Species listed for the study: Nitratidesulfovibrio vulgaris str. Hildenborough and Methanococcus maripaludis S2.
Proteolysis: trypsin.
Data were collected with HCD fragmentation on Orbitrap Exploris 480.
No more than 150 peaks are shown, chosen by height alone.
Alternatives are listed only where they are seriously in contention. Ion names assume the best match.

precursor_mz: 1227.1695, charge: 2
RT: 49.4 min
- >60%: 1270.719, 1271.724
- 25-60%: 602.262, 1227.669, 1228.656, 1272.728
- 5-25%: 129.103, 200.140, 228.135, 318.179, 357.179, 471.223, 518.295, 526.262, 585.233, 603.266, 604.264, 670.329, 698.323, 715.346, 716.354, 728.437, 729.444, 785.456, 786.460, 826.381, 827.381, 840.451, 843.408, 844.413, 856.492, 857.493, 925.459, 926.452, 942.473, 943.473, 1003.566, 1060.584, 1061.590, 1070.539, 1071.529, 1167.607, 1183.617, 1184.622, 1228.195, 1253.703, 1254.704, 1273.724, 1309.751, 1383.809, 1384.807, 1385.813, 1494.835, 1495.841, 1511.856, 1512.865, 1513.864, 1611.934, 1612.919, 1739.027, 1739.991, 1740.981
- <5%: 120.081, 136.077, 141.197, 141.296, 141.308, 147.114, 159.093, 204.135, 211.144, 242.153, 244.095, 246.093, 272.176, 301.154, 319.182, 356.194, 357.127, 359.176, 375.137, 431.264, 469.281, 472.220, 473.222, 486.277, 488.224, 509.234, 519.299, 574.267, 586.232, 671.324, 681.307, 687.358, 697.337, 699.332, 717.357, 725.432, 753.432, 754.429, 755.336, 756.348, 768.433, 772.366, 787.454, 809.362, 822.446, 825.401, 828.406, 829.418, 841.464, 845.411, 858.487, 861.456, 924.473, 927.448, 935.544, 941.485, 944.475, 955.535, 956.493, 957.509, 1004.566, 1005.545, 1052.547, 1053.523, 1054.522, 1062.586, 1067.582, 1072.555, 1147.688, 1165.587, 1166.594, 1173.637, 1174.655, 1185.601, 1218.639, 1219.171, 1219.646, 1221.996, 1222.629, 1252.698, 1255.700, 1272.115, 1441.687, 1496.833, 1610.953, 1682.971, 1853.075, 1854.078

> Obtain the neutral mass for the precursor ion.
2452.324 Da, i.e. (m/z − 1.00728) × 2.

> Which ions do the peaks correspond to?
| m/z | ion |
|---|---|
| 147.114 | y1 |
| 204.135 | y2 |
| 318.179 | y3 |
| 431.264 | y4 |
| 518.295 | y5 |
| 728.437 | y7 |
| 785.456 | y8 |
| 856.492 | y9 |
| 1003.566 | y10 |
| 1060.584 | y11 |
| 1270.719 | y13 |
| 1383.809 | y14 |
| 1511.856 | y15 |
| 1610.953 | y16 |
| 228.135 | b2 |
| 357.179 | b3 |
| 471.223 | b4 |
| 602.262 | b5 |
| 715.346 | b6 |
| 772.366 | b7 |
| 843.408 | b8 |
| 942.473 | b9 |
| 1070.539 | b10 |
| 1183.617 | b11 |
| 129.103 | y1-H2O |
| 301.154 | y3-NH3 |
| 768.433 | y8-NH3 |
| 1252.698 | y13-H2O |
| 1253.703 | y13-NH3 |
| 1494.835 | y15-NH3 |
| 585.233 | b5-NH3 |
| 697.337 | b6-H2O |
| 698.323 | b6-NH3 |
| 755.336 | b7-NH3 |
| 825.401 | b8-H2O |
| 826.381 | b8-NH3 |
| 924.473 | b9-H2O |
| 925.459 | b9-NH3 |
| 1053.523 | b10-NH3 |
| 1166.594 | b11-NH3 |
| 200.140 | a2 |
| 574.267 | a5 |
| 687.358 | a6 |
| 211.144 | int(IP) |
| 242.153 | int(QI) |
| 244.095 | int(EN) |
| 246.093 | int(NM) |
| 356.194 | int(GAVQ) |
| 357.127 | int(ENM-H2O) |
| 359.176 | int(NMI) |
| 375.137 | int(ENM) |
| 486.277 | int(PLGFA) |
| 120.081 | immonium F |
| 319.182 | y3 iso1 |
| 519.299 | y5 iso1 |
| 586.232 | b5-NH3 iso1 |
| 603.266 | b5 iso1 |
| 604.264 | b5 iso2 |
| 699.332 | b6-NH3 iso1 |
| 716.354 | b6 iso1 |
| 717.357 | b6 iso2 |
| 729.444 | y7 iso1 |
| 786.460 | y8 iso1 |
| 827.381 | b8-NH3 iso1 |
| 844.413 | b8 iso1 |
| 845.411 | b8 iso2 |
| 857.493 | y9 iso1 |
| 943.473 | b9 iso1 |
| 944.475 | b9 iso2 |
| 1004.566 | y10 iso1 |
| 1054.522 | b10-NH3 iso1 |
| 1061.590 | y11 iso1 |
| 1062.586 | y11 iso2 |
| 1184.622 | b11 iso1 |
| 1254.704 | y13-NH3 iso1 |
| 1255.700 | y13-NH3 iso2 |
| 1271.724 | y13 iso1 |
| 1272.728 | y13 iso2 |
| 1273.724 | y13 iso3 |
| 1384.807 | y14 iso1 |
| 1385.813 | y14 iso2 |
| 1495.841 | y15-NH3 iso1 |
| 1496.833 | y15-NH3 iso2 |
| 1512.865 | y15 iso1 |
| 1513.864 | y15 iso2 |

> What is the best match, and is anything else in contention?
NIENMIGAVQIPLGFAGPISINGK
Match probability: 99%

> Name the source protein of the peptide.
3-hydroxy-3-methylglutaryl coenzyme A reductase (hmgA, Q6M131, Methanococcus maripaludis), residues 66 to 89.